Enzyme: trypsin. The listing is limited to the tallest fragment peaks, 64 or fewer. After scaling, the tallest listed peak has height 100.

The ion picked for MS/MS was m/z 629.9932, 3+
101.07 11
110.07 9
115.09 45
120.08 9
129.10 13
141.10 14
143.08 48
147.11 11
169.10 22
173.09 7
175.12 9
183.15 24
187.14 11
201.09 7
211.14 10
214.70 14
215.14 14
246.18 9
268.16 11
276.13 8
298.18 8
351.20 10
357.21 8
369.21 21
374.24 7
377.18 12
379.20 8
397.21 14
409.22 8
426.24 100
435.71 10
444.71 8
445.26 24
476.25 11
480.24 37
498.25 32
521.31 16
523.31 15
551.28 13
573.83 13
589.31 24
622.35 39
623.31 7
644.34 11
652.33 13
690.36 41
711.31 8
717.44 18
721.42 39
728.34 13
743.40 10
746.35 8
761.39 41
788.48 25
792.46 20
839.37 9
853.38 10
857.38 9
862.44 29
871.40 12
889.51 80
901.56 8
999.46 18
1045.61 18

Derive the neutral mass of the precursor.
From (m/z − 1.00728) × 3 we get 1886.958 Da.

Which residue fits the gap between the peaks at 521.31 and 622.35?
The observed gap, 101.04, agrees with the residue mass of threonine (T), 101.05.

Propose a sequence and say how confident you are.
{"AAETLHM(ox)TQPAVTFQVK": "99%"}

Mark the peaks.
147.11: y1
246.18: y2
374.24: y3
521.31: y4
622.35: y5
721.42: y6
792.46: y7
889.51: y8
445.26: y8^2
143.08: b2
623.31: b6
871.40: b8
999.46: b9
129.10: y1-H2O
357.21: y3-NH3
853.38: b8-H2O
115.09: a2
268.16: int PAV
369.21: int PAVT
377.18: int TFQ
476.25: int VTFQ
644.34: int PAVTFQ
101.07: Imm-Q
110.07: Imm-H
120.08: Imm-F

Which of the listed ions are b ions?
b2, b6, b8 and b9.

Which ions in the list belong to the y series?
y1, y2, y3, y4, y5, y6, y7 and y8.

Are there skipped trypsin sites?
The peptide contains none.

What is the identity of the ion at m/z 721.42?
m/z: 721.42 | Ion: y6 | Description: the last 6 residues (VTFQVK), charge 1+